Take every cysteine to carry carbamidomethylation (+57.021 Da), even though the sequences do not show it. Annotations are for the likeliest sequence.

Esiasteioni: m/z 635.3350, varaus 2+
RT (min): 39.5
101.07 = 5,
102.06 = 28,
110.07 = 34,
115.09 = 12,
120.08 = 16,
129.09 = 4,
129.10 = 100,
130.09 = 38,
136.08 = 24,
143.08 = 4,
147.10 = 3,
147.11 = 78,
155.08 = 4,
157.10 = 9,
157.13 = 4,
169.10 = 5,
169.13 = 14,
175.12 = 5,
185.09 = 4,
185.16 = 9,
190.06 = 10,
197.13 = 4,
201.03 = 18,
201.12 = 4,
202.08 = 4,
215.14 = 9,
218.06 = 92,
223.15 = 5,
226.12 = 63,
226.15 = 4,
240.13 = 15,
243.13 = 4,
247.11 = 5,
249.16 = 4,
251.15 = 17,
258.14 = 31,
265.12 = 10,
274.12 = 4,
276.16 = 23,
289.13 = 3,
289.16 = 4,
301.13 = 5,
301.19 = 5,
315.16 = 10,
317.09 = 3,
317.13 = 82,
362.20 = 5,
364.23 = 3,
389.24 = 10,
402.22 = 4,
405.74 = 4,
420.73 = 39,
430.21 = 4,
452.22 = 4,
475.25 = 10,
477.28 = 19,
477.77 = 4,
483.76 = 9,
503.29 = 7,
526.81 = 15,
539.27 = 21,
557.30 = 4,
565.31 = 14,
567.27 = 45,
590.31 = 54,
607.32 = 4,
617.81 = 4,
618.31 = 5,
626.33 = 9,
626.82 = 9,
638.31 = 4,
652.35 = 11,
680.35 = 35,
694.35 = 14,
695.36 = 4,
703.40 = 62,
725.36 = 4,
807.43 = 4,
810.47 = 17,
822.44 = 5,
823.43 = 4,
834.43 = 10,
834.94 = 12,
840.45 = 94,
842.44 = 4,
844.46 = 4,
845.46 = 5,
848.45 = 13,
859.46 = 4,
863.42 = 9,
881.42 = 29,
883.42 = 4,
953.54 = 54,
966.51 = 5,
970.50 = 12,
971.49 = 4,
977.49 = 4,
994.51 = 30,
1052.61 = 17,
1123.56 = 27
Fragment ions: 102.06 -> immonium E | 110.07 -> immonium H | 129.10 -> y1-H2O | 130.09 -> y1-NH3 | 147.11 -> y1 | 190.06 -> a2 | 201.12 -> IS internal | 202.08 -> SN internal | 215.14 -> LE-CO internal | 218.06 -> b2 | 223.15 -> LH-CO internal | 243.13 -> LE internal | 251.15 -> LH internal | 258.14 -> y2-H2O | 276.16 -> y2 | 289.13 -> a3 | 315.16 -> ISN internal | 317.13 -> b3 | 364.23 -> LHI internal | 389.24 -> y3 | 402.22 -> a4 | 420.73 -> y7(2+) | 430.21 -> b4 | 477.28 -> y8(2+) | 503.29 -> y4 | 526.81 -> y9(2+) | 539.27 -> a5 | 567.27 -> b5 | 590.31 -> y5 | 626.33 -> parent-H2O(2+) | 626.82 -> parent-NH3(2+) | 652.35 -> a6 | 680.35 -> b6 | 703.40 -> y6 | 822.44 -> y7-H2O | 823.43 -> y7-NH3 | 840.45 -> y7 | 863.42 -> b8-H2O | 881.42 -> b8 | 953.54 -> y8 | 966.51 -> a9 | 977.49 -> b9-NH3 | 994.51 -> b9 | 1052.61 -> y9 | 1123.56 -> b10
Top hit: GCVLHISNLEK (99%)
Mods: only the fixed ones | Molecular formula: C54H92N16O17S | Monoisotopic mass: 1268.6547 Da | Cleavages seen: 9 of 10 | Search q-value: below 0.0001 | Source protein: La protein homolog (100121050, A0A7M7IYU5) | Order taken from the database: G1-C2

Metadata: Source species: Nasonia vitripennis. Enzyme: trypsin. Instrument for these spectra: Q Exactive HF.